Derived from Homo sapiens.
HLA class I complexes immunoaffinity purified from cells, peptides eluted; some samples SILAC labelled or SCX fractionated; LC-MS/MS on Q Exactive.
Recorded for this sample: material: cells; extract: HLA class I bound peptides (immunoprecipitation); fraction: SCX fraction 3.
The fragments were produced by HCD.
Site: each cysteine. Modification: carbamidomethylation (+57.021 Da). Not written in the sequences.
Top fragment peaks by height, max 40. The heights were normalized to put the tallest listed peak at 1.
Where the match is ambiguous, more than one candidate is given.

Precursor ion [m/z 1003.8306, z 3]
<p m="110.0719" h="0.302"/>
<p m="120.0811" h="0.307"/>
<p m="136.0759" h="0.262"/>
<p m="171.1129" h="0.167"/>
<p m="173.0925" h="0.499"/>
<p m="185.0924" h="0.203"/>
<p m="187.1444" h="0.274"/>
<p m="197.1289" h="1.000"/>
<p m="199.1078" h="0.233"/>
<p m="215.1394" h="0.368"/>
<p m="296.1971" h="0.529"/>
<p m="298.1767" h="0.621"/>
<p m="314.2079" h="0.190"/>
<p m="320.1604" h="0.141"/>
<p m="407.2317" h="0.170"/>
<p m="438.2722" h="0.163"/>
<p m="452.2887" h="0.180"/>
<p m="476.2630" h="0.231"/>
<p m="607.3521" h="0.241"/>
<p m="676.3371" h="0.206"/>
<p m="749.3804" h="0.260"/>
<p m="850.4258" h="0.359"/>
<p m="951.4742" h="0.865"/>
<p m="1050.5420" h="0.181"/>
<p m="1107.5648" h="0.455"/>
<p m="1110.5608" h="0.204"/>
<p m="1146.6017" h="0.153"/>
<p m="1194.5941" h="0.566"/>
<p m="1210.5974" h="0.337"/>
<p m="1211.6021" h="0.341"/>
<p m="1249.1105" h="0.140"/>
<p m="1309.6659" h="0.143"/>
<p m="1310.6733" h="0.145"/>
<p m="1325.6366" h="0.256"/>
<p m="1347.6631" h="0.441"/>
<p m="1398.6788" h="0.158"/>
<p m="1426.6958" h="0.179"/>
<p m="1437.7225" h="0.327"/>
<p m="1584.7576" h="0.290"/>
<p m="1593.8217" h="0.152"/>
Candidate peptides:
1. LTTPTYGDLNHLVSATMSGVTTCLRFPG (99%)
Calculated monoisotopic mass: 3008.4736 Da
Error: -1.2 ppm
Matched intensity: 67%
Backbone bonds with an ion: 14 of 27
Neutral mass: 3008.470 Da
What each peak is:
mz,ion
110.0719,imm(H)
120.0811,imm(F)
136.0759,imm(Y)
171.1129,internal TP-CO
173.0925,y2
187.1444,a2
197.1289,b2-H2O
199.1078,internal TP
215.1394,b2
298.1767,b3-H2O
320.1604,y3
476.2630,y4
749.3804,y6
850.4258,y7
951.4742,y8
1050.5420,y9
1107.5648,y10
1194.5941,y11
1325.6366,y12
1347.6631,y25++
1426.6958,y13
1584.7576,y15
Probably mixed in: ITVVGVGAVGMACAISILM[Oxidation]K/2 at m/z 1003.54, with b3 314.2079, y3 407.2317, y5 607.3521, y11 1210.5974, y12 1309.6659, y14 1437.7225, y16 1593.8217